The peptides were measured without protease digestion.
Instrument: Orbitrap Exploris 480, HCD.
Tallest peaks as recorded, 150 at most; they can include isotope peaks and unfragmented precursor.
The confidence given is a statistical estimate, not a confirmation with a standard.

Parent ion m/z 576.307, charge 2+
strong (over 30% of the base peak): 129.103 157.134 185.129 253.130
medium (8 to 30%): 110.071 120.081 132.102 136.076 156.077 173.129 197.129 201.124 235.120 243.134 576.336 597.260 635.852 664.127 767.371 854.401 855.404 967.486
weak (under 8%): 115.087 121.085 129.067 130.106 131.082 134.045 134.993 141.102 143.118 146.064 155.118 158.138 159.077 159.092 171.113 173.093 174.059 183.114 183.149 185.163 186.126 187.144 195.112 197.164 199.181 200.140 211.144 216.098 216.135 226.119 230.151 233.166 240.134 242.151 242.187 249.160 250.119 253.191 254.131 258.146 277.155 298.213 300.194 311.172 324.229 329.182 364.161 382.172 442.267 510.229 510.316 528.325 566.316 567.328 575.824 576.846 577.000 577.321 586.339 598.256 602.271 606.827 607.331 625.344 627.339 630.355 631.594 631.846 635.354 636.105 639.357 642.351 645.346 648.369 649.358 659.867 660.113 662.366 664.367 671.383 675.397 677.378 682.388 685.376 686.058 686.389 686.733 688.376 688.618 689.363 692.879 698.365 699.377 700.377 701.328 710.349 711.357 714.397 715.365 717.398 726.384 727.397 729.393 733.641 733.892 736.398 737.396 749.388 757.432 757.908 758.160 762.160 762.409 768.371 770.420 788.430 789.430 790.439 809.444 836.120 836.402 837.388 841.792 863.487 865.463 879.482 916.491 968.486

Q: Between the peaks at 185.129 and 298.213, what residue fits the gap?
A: Difference 113.084, in line with leucine or isoleucine (L/I) (residue mass 113.084).

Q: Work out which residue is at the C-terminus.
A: Histidine (H).

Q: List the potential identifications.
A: ALLSGLSQEPH
Confidence: 0.99

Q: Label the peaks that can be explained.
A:
y2 253.130
a2 157.134
b2 185.129
y8 854.401
H immonium 110.071
y7 767.371
y5 597.260
y1 156.077
y8+i 855.404
y9 967.486
y2-H2O 235.120
int LSG-H2O 240.134
y7+i 768.371
b3 298.213
y6 710.349
y3-H2O 364.161
y9+i 968.486
y3 382.172
int LSG 258.146
y2+i 254.131
a2+i 158.138
y6+i 711.357
int LSQ-H2O 311.172
y4 510.229
b5 442.267
int LSQ 329.182